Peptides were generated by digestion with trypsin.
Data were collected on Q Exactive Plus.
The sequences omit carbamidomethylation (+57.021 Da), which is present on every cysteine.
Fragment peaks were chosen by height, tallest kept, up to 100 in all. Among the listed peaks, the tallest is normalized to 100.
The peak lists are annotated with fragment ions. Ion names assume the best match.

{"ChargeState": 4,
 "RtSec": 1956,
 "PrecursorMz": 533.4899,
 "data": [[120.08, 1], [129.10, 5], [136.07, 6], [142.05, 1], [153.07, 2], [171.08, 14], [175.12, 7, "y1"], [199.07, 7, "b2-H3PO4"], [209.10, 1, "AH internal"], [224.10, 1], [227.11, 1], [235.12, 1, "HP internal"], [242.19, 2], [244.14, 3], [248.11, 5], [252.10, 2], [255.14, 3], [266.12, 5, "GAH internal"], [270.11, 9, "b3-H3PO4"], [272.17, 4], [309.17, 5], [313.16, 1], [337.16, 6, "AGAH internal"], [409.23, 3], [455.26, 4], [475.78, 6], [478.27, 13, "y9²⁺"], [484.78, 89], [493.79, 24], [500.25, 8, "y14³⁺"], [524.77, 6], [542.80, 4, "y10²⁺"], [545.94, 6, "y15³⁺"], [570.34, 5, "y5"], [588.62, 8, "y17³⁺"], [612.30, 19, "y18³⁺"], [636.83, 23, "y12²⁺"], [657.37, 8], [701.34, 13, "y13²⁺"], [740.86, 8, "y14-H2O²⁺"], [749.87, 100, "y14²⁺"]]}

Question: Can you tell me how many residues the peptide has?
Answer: 20 residues long.

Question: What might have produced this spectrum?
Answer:
  S(ph)EAGAHPEGMEGATRPGLQR, 0.99

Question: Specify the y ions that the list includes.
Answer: y1, y5, y9, y10, y12, y13, y14, y15, y17 and y18.

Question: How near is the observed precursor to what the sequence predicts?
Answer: With a calculated m/z of 533.4901, the error comes to -0.4 ppm.

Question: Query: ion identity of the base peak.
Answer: m/z 749.87 is identified as y14²⁺, representing the last 14 residues (PEGMEGATRPGLQR), charge 2+.